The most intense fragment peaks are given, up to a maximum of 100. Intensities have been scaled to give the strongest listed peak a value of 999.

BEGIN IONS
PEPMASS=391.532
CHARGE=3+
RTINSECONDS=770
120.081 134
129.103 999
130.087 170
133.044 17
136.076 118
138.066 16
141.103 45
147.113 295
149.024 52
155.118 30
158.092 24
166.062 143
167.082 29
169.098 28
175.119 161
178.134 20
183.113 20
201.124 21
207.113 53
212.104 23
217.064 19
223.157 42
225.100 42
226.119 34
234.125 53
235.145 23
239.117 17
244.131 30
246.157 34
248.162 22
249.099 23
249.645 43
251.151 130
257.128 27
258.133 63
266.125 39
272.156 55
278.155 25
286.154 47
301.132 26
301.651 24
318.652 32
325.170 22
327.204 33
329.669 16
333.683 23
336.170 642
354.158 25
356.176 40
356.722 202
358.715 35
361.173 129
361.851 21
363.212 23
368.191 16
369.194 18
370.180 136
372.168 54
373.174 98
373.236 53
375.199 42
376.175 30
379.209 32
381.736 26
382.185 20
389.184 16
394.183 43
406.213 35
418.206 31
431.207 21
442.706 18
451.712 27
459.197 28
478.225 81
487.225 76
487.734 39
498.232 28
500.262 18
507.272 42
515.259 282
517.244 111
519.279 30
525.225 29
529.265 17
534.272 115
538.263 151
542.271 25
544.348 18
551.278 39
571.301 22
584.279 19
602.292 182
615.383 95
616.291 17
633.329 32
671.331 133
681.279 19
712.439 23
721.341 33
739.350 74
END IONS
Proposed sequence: AKAYHSPNER
Assignment confidence: near certain, 99%
PTMs: none
Elemental formula: C50H77N17O16
Calculated mass: 1171.5734 Da
Cleavages seen: 8 of 9
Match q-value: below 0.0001
Observed mass: 1171.574 Da
Residues whose order the peaks leave open: N8-E9
What each peak is: 136.076 -> imm(Y); 158.092 -> y1-NH3; 175.119 -> y1; 183.113 -> b2-NH3; 258.133 -> y4^2; 286.154 -> b5^2; 301.651 -> y5^2; 329.669 -> b6^2; 361.173 -> y6-H2O^2; 369.194 -> b7-H2O^2; 370.180 -> y6^2; 372.168 -> internal AYH; 418.206 -> y3; 442.706 -> y7-H2O^2; 451.712 -> y7^2; 459.197 -> internal AYHS; 478.225 -> y8-H2O^2; 487.225 -> y8^2; 498.232 -> y4-NH3; 500.262 -> internal KAYH; 515.259 -> y4; 542.271 -> y9-H2O^2; 551.278 -> y9^2; 571.301 -> b5; 584.279 -> y5-H2O; 602.292 -> y5; 721.341 -> y6-H2O; 739.350 -> y6

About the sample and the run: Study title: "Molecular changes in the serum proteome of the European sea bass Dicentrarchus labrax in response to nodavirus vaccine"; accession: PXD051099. This one is from Dicentrarchus labrax. The digesting enzyme was trypsin. The mass spectrometer used for acquisition was Orbitrap Exploris 480.